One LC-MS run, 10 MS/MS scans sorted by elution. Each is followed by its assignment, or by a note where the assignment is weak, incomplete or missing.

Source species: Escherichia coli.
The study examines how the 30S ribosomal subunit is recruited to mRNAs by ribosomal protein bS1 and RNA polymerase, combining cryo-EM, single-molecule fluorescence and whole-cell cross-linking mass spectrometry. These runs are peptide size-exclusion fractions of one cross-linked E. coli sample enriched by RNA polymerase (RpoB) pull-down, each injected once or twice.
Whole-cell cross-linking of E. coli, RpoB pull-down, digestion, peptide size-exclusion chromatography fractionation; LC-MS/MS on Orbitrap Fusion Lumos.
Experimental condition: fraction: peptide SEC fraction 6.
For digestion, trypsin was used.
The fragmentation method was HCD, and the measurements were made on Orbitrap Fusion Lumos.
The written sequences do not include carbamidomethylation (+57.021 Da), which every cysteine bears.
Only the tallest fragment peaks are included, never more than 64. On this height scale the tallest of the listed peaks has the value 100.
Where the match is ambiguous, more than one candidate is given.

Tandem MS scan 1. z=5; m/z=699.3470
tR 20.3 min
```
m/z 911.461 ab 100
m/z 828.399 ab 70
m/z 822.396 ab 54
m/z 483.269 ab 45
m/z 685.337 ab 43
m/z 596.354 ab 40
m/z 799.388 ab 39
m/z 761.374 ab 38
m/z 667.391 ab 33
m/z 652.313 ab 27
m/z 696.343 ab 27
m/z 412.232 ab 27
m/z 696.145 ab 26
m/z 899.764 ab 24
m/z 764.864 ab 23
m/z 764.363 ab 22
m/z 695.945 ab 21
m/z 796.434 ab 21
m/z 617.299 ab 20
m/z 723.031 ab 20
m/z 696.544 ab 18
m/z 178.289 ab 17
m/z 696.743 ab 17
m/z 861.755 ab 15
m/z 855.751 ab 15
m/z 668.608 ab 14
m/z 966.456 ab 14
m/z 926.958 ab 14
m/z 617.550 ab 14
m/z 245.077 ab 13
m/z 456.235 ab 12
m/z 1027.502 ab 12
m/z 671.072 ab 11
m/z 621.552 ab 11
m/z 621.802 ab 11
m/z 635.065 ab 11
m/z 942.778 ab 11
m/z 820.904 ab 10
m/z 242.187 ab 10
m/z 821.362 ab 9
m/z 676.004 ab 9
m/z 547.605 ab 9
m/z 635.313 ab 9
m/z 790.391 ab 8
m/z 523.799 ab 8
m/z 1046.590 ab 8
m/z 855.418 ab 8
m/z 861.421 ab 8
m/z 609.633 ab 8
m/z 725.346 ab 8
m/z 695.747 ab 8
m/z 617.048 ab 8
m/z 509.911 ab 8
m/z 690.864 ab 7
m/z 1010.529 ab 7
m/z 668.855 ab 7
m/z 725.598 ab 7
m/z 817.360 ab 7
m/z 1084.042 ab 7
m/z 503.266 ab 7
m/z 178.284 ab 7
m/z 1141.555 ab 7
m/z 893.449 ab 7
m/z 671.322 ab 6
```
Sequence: RPGMYTDTTRPNHLGQEVIDNSVDEALAGHAK (confidence 90%)
Interpreted peaks: int. DE 245.08 | y4 412.23 | y9^2 456.24 | y5 483.27 | b13^3 509.91 | b14^3 547.61 | y6 596.35 | b17^3 652.31 | y7 667.39 | b18^3 685.34 | precursor-H2O^5 695.75 | precursor-NH3^5 695.95 | precursor-NH3^5 isotope 696.15 | precursor-NH3^5 2nd isotope 696.34 | precursor-NH3^5 3rd isotope 696.54 | b19^3 723.03 | b20^3 761.37 | b13^2 764.36 | b13^2 isotope 764.86 | y8 796.43 | b21^3 799.39 | b14^2 820.90 | b7 821.36 | b22^3 828.40 | b23^3 861.42 | b23^3 isotope 861.76 | y9-H2O 893.45 | b24^3 899.76 | y9 911.46 | y18^2 926.96 | b25^3 942.78 | b26^3 966.46 | y10 1010.53 | b18^2 1027.50 | b19^2 1084.04 | b20^2 1141.56

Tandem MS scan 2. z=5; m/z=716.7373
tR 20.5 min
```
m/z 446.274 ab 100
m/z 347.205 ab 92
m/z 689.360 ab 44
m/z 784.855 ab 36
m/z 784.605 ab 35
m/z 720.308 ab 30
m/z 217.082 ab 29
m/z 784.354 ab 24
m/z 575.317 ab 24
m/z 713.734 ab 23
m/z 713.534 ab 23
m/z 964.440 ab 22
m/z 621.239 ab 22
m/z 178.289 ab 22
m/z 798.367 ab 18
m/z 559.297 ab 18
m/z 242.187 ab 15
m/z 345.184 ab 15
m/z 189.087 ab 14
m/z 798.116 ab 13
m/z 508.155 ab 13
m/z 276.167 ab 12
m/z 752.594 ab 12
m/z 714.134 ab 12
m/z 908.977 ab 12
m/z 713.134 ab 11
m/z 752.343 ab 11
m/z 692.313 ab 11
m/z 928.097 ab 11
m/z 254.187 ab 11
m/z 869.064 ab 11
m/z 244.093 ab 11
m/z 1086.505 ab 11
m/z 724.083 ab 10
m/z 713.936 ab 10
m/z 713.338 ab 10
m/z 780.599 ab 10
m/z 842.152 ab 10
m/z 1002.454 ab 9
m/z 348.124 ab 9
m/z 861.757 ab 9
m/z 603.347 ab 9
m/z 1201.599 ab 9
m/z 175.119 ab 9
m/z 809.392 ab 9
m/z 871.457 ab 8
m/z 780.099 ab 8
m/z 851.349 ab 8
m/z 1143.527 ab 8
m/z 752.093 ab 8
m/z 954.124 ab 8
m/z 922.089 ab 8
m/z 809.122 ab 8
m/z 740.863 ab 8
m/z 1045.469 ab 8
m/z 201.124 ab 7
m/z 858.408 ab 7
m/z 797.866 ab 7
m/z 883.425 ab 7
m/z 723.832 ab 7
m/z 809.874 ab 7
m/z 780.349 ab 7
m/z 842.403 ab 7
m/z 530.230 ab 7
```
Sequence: SEMCLVMEQM(+15.99)GLVVEAHHHEVATAGQNEVATR (confidence 80%); alternatively SEMCLVM(+15.99)EQMGLVVEAHHHEVATAGQNEVATR (confidence 5%)
Same sequence; the site is what is uncertain.
Interpreted peaks, taking the likeliest candidate: y1 175.12 | a2 189.09 | b2 217.08 | int. NE 244.09 | y2 276.17 | y6^2 345.18 | y3 347.21 | b3 348.12 | y4 446.27 | b4 508.16 | y5 575.32 | b5 621.24 | y6 689.36 | a6 692.31 | precursor-H2O^5 713.13 | precursor-NH3^5 713.34 | precursor-NH3^5 isotope 713.53 | precursor-NH3^5 2nd isotope 713.73 | precursor-NH3^5 3rd isotope 713.94 | b6 720.31 | b7 851.35 | y26^3 954.12 | b26^3 964.44 | b27^3 1002.45 | b28^3 1045.47

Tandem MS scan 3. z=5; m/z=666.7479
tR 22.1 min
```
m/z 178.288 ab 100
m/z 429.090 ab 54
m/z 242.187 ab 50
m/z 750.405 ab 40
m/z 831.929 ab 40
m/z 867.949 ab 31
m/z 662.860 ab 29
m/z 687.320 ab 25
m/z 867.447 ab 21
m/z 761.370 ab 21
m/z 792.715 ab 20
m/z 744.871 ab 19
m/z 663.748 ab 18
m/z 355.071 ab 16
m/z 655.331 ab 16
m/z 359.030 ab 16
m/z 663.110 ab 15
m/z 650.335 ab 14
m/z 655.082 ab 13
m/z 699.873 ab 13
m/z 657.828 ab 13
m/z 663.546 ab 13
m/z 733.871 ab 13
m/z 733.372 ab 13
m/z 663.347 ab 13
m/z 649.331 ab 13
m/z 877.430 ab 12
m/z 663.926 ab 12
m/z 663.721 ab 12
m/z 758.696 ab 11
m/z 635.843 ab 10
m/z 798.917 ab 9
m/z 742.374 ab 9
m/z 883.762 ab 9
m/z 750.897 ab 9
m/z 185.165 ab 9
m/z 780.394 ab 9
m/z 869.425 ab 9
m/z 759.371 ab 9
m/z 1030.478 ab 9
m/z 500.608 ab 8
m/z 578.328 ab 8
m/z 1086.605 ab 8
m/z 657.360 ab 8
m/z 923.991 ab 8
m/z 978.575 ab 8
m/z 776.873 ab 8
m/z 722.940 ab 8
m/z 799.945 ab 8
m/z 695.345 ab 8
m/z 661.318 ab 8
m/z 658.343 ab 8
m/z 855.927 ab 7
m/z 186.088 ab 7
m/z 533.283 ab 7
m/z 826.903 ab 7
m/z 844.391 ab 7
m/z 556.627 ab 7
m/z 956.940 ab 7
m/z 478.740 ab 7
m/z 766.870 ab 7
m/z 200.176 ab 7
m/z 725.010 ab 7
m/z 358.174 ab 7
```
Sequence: VLENAEGDRTTPSIIAYTQDGETLVGQPAKR (confidence 60%)
Interpreted peaks: a2 185.17 | y11^2 578.33 | y12^2 635.84 | precursor-NH3^5 663.35 | precursor-NH3^5 isotope 663.55 | precursor-NH3^5 2nd isotope 663.75 | y13^2 699.87 | b14-H2O^2 733.37 | b14-H2O^2 isotope 733.87 | b14^2 742.37 | b15^2 798.92 | y15^2 831.93 | y16^2 867.45 | y16^2 isotope 867.95 | y17^2 923.99

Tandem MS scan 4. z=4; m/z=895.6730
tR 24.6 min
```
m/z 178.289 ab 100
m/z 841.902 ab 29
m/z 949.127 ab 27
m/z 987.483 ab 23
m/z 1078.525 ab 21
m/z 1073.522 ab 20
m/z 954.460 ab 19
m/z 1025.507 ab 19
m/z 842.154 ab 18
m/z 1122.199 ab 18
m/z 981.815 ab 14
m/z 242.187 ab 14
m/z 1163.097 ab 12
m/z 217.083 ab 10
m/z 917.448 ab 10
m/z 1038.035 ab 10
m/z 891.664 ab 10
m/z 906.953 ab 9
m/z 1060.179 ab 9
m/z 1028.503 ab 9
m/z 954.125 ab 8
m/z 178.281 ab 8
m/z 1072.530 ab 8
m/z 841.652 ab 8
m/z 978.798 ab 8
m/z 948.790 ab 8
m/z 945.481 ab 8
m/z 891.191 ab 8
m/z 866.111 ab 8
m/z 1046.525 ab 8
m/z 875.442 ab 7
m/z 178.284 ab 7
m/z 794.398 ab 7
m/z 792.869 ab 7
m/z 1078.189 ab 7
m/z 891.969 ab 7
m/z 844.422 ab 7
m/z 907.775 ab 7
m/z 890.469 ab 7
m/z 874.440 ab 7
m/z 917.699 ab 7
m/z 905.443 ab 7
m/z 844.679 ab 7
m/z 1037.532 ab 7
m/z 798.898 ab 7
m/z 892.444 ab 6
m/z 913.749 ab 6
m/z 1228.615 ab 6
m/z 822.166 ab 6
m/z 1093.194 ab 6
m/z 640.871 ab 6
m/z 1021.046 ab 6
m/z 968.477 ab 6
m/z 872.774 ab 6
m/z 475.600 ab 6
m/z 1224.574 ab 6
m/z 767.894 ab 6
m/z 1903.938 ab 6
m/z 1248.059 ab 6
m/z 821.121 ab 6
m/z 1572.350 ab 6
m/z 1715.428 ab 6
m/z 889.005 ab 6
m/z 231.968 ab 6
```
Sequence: SEMCLVM(+15.99)EQMGLVVEAHHHEVATAGQNEVATR (confidence 50%); alternatively SEM(+15.99)CLVMEQMGLVVEAHHHEVATAGQNEVATR (confidence 35%)
Same sequence; the site is what is uncertain.
Interpreted peaks, taking the likeliest candidate: b2 217.08 | y30^4 841.65 | y30^4 isotope 841.90 | y30^4 2nd isotope 842.15 | y8 874.44 | y8 isotope 875.44 | y17-H2O^2 905.44 | y9 945.48 | y26^3 954.13 | y26^3 isotope 954.46 | y19^2 1028.50 | y10 1046.53 | y29^3 1078.19 | y29^3 isotope 1078.53 | y22^2 1163.10 | y23^2 1228.62

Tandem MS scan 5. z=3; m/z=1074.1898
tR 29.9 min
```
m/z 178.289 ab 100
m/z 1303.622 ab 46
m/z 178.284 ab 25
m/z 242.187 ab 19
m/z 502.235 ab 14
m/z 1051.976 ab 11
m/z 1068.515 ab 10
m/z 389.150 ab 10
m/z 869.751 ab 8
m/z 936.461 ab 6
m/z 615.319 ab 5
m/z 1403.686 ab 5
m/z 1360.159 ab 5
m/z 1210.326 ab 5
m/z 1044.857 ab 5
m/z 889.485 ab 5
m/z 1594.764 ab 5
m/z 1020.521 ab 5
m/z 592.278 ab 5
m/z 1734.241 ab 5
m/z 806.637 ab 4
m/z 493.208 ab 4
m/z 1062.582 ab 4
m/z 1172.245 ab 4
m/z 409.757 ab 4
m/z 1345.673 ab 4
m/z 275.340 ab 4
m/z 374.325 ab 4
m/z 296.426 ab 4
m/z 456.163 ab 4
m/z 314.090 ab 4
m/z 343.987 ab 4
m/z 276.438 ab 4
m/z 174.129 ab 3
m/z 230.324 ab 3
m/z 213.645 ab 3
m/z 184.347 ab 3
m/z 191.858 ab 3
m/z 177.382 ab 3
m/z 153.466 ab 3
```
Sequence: DICLIPASAHGTNPASAHMAGMQVVVVACDK (confidence 60%)
Interpreted peaks: b3 389.15 | y4 493.21 | b4 502.24 | y5 592.28 | b5 615.32 | y8 889.49 | precursor-NH3^3 1068.52 | y26^2 1303.62 | y27^2 1360.16

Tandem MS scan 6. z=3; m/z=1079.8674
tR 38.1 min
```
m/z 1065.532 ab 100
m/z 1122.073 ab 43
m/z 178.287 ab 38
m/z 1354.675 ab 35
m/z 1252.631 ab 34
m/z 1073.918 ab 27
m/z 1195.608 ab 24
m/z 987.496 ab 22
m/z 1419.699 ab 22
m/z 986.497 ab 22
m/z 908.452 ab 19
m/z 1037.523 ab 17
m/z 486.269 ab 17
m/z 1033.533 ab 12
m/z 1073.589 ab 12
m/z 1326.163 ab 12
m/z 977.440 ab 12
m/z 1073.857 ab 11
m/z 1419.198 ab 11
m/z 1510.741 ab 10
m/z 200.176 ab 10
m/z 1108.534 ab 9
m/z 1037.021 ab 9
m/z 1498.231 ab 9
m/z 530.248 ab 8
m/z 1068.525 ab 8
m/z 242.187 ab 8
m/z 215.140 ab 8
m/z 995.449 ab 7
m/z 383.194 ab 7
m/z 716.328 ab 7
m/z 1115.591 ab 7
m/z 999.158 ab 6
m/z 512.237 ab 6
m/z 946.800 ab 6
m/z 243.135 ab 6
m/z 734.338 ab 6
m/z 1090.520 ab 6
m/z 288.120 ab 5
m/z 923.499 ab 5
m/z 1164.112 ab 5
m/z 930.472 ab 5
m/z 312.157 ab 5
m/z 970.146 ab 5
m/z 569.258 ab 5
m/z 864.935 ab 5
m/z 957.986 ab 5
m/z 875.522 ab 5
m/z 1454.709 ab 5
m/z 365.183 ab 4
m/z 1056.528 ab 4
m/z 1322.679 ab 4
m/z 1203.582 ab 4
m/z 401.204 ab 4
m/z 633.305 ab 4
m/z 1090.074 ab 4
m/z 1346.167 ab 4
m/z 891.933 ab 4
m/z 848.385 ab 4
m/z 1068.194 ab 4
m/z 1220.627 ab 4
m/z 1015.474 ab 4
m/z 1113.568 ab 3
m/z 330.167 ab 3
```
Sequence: ELSAEGFNFIGTGVSGGEEGALKGPSIM(+15.99)PGGQK (confidence 99%)
Interpreted peaks: a2 215.14 | int. LK 242.19 | b2 243.14 | int. SAE 288.12 | b3-H2O 312.16 | b3 330.17 | y7-NH3^2 365.18 | b4-H2O 383.19 | b4 401.20 | y5 486.27 | b5-H2O 512.24 | b5 530.25 | b6-H2O 569.26 | y6 633.31 | b7-H2O 716.33 | b7 734.34 | b8 848.39 | y18^2 864.94 | y19^2 908.45 | y10-CH4SO 923.50 | y9 930.47 | y20^2 957.99 | y30^3 970.15 | b9-H2O 977.44 | y21^2 986.50 | y10 987.50 | b9 995.45 | y31^3 999.16 | y23-CH4SO^2 1033.53 | y22^2 1037.02 | y22^2 isotope 1037.52 | y23-H2O^2 1056.53 | y23^2 1065.53 | precursor-H2O^3 1073.86 | y24-CH4SO^2 1090.07 | b10-H2O 1090.52 | b10 1108.53 | y24-NH3^2 1113.57 | y11 1115.59 | y24^2 1122.07 | y25^2 1195.61 | y26-CH4SO^2 1220.63 | y26^2 1252.63 | y28-CH4SO^2 1322.68 | y27^2 1326.16 | y28-NH3^2 1346.17 | y28^2 1354.68 | y29^2 1419.20 | y29^2 isotope 1419.70 | y30^2 1454.71 | y31^2 1498.23

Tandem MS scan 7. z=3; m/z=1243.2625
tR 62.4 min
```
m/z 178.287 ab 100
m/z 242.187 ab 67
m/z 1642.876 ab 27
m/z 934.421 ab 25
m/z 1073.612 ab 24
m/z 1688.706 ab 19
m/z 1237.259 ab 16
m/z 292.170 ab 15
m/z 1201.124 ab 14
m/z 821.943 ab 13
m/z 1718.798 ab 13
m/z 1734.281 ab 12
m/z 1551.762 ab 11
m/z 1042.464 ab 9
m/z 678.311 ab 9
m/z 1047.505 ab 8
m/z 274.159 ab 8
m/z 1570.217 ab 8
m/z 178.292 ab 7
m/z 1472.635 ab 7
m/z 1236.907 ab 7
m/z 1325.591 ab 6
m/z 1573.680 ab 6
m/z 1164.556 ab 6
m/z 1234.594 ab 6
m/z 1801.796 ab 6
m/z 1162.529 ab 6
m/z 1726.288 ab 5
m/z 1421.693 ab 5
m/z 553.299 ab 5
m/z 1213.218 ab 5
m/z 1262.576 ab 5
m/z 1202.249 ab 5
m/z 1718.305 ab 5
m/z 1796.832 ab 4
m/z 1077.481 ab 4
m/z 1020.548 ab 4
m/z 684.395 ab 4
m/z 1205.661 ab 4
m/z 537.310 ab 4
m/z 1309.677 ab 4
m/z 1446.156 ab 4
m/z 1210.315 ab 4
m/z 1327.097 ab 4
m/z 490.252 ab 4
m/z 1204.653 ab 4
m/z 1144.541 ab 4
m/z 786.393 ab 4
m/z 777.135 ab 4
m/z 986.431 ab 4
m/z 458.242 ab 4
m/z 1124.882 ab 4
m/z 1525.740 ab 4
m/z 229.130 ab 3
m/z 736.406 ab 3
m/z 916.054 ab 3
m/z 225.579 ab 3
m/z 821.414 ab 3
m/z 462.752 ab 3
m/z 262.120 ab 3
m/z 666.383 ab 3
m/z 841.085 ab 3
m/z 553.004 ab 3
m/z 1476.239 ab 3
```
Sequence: YFNPVGAHPSGDM(+15.99)GEDPQGIPNNLMPYIAQVAVGR (confidence 60%)
Interpreted peaks: y10^2 537.31 | y15^2 821.94 | y10 1073.61 | y11 1204.65 | y11 isotope 1205.66 | precursor-H2O^3 1237.26 | b24^2 1262.58 | b13-CH4SO 1325.59 | y27^2 1421.69 | y29^2 1525.74 | y15 1642.88

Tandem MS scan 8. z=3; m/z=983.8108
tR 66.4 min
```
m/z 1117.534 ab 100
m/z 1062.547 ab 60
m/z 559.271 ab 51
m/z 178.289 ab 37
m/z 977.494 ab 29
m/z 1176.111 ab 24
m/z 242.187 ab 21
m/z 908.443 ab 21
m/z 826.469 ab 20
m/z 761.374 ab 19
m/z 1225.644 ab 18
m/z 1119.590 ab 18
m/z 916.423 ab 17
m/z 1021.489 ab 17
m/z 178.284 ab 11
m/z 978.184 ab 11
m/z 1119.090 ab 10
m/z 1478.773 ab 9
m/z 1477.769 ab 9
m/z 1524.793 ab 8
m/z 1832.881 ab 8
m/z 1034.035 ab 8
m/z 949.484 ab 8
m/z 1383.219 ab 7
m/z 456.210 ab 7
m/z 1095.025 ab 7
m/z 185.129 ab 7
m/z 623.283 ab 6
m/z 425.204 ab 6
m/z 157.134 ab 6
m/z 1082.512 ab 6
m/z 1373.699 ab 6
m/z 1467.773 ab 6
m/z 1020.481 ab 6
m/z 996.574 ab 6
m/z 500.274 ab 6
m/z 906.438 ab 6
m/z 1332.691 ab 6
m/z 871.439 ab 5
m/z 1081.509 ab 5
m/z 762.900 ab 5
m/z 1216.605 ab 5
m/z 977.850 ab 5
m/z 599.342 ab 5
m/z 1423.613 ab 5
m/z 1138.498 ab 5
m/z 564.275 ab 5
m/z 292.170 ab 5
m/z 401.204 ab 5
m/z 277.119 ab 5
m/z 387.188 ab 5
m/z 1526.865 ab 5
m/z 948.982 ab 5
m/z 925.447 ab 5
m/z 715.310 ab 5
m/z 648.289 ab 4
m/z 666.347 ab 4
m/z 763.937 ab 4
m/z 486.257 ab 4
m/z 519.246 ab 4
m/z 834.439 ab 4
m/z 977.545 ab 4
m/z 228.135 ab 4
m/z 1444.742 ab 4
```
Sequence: EIFEELFPLPSAAECVPGGPSVACSSAK (confidence 90%)
Interpreted peaks: int. PSAAE 456.21 | b4 519.25 | y12^2 559.27 | y6 623.28 | b5 648.29 | b6 761.37 | y9 906.44 | b7 908.44 | y19^2 916.42 | y11 1020.48 | y21^2 1021.49 | y22^2 1095.03 | y12 1117.53 | y13 1216.61 | b12 1373.70 | b13 1444.74 | b16 1832.88

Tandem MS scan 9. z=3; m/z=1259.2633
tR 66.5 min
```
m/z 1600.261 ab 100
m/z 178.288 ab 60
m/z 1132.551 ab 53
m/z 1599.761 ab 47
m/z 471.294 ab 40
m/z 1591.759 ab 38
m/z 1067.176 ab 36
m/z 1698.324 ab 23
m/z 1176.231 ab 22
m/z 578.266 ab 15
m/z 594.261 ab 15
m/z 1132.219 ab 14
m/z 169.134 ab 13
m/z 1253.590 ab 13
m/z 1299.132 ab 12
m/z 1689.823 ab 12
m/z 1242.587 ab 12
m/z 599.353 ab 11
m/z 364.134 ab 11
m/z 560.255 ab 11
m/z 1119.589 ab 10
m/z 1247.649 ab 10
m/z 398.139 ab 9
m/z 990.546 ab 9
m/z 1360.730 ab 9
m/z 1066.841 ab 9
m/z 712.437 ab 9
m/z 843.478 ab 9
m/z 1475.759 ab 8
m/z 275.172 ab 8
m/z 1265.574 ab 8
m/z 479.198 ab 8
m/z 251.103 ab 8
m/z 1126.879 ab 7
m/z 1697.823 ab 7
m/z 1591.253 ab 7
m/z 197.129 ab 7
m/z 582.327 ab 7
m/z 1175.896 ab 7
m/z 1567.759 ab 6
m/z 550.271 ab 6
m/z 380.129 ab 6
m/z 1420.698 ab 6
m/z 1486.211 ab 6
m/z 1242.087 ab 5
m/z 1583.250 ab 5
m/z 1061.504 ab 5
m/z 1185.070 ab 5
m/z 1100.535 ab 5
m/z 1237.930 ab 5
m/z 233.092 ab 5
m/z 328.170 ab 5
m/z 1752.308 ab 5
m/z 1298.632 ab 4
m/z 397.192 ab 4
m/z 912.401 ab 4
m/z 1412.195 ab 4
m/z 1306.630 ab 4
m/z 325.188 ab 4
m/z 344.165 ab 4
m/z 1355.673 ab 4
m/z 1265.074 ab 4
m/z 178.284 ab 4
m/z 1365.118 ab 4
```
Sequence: YSMPVPMM(+15.99)NIINGGEHADNNVDIQEFMIQPVGAK (confidence 50%); alternatively YSMPVPM(+15.99)MNIINGGEHADNNVDIQEFMIQPVGAK (confidence 35%); alternatively YSM(+15.99)PVPMMNIINGGEHADNNVDIQEFMIQPVGAK (confidence 15%)
Same sequence; the site is what is uncertain.
Interpreted peaks, taking the likeliest candidate: b2-H2O 233.09 | b2 251.10 | y3 275.17 | int. QPV 325.19 | int. MPV 328.17 | b3-H2O 364.13 | y5 471.29 | b4 479.20 | a5 550.27 | b5-H2O 560.26 | b5 578.27 | y6-NH3 582.33 | y6 599.35 | y7 712.44 | y8 843.48 | y9 990.55 | y10 1119.59 | y31^3 1132.22 | y31^3 isotope 1132.55 | y32^3 1175.90 | y32^3 isotope 1176.23 | y22^2 1185.07 | precursor-CH4SO^3 1237.93 | y23^2 1242.09 | y23^2 isotope 1242.59 | y11 1247.65 | precursor-NH3^3 1253.59 | b23^2 1265.07 | b23^2 isotope 1265.57 | y24^2 1298.63 | y24^2 isotope 1299.13 | y12 1360.73 | y26^2 1412.20 | y13 1475.76 | y29-CH4SO^2 1567.76 | y29-NH3^2 1591.25 | y29^2 1599.76 | y29^2 isotope 1600.26 | y31^2 1697.82 | y31^2 isotope 1698.32

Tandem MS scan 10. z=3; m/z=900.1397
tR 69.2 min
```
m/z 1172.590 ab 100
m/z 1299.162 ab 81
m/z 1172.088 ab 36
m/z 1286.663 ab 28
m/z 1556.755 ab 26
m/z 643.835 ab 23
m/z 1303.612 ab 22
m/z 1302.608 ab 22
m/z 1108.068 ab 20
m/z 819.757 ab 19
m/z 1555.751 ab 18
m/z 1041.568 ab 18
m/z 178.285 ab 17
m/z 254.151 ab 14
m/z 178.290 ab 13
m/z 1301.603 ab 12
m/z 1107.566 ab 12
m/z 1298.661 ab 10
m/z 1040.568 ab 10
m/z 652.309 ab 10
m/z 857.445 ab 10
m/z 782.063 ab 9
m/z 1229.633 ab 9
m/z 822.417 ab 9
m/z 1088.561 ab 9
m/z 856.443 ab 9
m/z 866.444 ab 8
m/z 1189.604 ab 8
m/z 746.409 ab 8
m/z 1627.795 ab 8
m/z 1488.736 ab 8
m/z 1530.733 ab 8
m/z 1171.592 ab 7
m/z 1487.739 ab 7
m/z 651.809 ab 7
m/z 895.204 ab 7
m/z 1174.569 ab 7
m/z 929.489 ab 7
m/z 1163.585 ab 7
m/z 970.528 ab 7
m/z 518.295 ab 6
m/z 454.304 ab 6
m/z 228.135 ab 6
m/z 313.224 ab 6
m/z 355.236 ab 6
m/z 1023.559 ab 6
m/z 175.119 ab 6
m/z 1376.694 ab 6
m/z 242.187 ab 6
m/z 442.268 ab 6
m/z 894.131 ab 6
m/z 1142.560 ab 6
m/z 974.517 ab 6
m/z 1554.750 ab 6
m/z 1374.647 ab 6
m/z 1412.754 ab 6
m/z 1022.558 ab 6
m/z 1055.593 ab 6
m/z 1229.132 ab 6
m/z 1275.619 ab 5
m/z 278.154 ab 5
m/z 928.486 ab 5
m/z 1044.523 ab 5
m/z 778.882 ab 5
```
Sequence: LLQVGGNM(+15.99)LLLDEPTNDLDIETLR (confidence 90%)
Interpreted peaks: y1 175.12 | b3 355.24 | b4 454.30 | y4 518.30 | y11^2 643.84 | y6 746.41 | y21^3 782.06 | y14^2 822.42 | precursor-H2O^3 894.13 | y8 974.52 | b10 1055.59 | y9 1088.56 | y21-H2O^2 1163.59 | y10-H2O 1171.59 | y21^2 1172.59 | y10 1189.60 | y11 1286.66 | b13 1412.75 | y13 1530.73